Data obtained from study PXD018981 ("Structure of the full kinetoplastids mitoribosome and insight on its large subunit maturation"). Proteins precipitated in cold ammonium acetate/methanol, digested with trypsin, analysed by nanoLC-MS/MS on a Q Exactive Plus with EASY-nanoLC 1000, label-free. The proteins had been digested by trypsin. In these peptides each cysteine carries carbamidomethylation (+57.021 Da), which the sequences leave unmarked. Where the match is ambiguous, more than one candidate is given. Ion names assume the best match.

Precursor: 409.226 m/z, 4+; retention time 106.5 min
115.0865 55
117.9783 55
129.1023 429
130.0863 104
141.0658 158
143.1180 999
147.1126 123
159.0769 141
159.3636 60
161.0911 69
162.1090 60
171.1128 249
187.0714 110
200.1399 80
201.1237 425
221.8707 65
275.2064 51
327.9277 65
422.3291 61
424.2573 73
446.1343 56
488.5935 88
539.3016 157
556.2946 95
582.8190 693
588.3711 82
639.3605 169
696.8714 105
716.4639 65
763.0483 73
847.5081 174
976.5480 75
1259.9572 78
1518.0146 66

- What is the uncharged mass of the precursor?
  In daltons, 1632.875, from (m/z − 1.00728) × 4.

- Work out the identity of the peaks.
  y1-H2O (129.1023), y1-NH3 (130.0863), a2 (143.1180), y1 (147.1126), int AD-CO (159.0769), b2 (171.1128), int AD (187.0714), int AK (200.1399), int IS (201.1237), y2 (275.2064), y7++ (424.2573), y13+++ (488.5935), y9++ (539.3016), y10++ (582.8190), y5 (588.3711), y11++ (639.3605), y12++ (696.8714), y6 (716.4639), y7 (847.5081), y8 (976.5480)

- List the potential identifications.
  GLADISTEMKELAKK, almost certain, 99%

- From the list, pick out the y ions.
  y1, y2, y5, y6, y7, y8, y9, y10, y11, y12 and y13.